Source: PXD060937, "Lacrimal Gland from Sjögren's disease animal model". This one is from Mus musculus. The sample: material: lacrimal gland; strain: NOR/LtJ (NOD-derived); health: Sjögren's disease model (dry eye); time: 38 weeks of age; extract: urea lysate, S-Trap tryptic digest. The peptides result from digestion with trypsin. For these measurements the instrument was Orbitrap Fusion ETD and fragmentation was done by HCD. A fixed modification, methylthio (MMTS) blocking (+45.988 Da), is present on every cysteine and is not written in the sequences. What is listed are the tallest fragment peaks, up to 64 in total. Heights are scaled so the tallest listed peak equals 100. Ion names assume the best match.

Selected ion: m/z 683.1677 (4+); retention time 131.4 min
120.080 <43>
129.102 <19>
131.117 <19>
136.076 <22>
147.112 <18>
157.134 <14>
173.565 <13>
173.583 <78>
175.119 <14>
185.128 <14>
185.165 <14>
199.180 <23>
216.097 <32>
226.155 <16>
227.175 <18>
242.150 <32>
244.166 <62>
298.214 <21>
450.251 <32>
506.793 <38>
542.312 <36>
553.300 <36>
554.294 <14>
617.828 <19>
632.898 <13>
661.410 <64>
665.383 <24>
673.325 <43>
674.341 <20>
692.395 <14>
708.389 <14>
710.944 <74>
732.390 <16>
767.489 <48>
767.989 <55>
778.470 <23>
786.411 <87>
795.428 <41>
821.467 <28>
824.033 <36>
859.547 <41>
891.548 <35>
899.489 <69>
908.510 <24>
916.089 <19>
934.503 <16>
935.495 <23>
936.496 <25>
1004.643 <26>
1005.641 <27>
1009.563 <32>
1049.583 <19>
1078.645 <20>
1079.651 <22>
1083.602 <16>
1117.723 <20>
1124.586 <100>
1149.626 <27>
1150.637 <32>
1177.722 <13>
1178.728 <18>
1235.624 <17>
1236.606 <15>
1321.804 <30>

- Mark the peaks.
  147.112 -> y1, 244.166 -> y2, 665.383 -> y6, 778.470 -> y7, 891.548 -> y8, 1004.643 -> y9, 1117.723 -> y10, 632.898 -> y11++, 1321.804 -> y12, 661.410 -> y12++, 710.944 -> y13++, 767.489 -> y14++, 824.033 -> y15++, 859.547 -> y16++, 916.089 -> y17++, 673.325 -> b6, 786.411 -> b7, 899.489 -> b8, 1083.602 -> b10, 129.102 -> y1-H2O, 226.155 -> y2-H2O, 157.134 -> internal LA-CO, 185.128 -> internal LA, 199.180 -> internal LL-CO, 227.175 -> internal LL, 298.214 -> internal LLA, 120.080 -> F immonium, 767.989 -> y14++ iso1, 1005.641 -> y9 iso1

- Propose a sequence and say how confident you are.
  1. M[Oxidation]EPSVLLLLALLVGFLLLLARGHPK [high, 99%]

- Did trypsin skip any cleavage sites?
  1, namely after R21.

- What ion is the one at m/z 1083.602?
  That peak, m/z 1083.602, is b10: the first 10 residues (MEPSVLLLLA), charge 1+.

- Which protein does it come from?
  Cytochrome P450 2B10 (Cyp2b10, P12791), residues 1 to 25; it is shared, with other genes numbering 1.

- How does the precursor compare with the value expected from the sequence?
  Calc. m/z 683.1683, error -0.9 ppm.